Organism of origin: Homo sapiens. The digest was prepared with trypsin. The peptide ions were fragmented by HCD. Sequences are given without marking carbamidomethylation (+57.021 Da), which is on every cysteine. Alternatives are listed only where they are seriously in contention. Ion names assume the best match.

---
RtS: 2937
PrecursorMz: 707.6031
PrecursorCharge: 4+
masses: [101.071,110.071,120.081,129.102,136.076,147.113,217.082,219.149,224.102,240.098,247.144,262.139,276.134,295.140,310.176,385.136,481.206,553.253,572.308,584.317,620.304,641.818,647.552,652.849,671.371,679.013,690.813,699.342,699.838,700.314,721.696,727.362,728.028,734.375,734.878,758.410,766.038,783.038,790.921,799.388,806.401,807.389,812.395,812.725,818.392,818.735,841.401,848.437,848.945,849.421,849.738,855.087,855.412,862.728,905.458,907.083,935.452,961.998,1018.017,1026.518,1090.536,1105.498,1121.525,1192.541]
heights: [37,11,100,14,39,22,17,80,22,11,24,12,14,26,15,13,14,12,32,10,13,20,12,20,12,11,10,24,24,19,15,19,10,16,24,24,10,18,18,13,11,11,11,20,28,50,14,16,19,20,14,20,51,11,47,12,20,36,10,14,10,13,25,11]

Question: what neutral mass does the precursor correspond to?
The calculation (m/z − 1.00728) × 4 returns 2826.383 Da.

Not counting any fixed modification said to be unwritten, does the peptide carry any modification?
Negative.

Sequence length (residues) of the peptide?
23 residues in total.

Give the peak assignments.
  147.113 y1
  584.317 y9 2+
  652.849 y10 2+
  734.375 y11 2+
  790.921 y12 2+
  848.437 y13 2+
  905.458 y14 2+
  961.998 y15 2+
  1090.536 y17 2+
  727.362 y17 3+
  818.392 y20 3+
  247.144 b2
  799.388 b20 3+
  129.102 y1-H2O
  219.149 a2
  101.071 imm(Q)
  110.071 imm(H)
  120.081 imm(F)
  136.076 imm(Y)
  734.878 y11 2+ 13C
  848.945 y13 2+ 13C

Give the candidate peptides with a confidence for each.
VFQGTDEQLNDLYHNHQRTVREK
Certainty: 99%
Could also be: none in contention

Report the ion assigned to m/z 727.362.
The identity of the m/z 727.362 peak is y17 3+: the last 17 residues (EQLNDLYHNHQRTVREK), charge 3+.

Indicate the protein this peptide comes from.
DNA repair protein RAD50 (RAD50, Q92878), residues 296 to 318.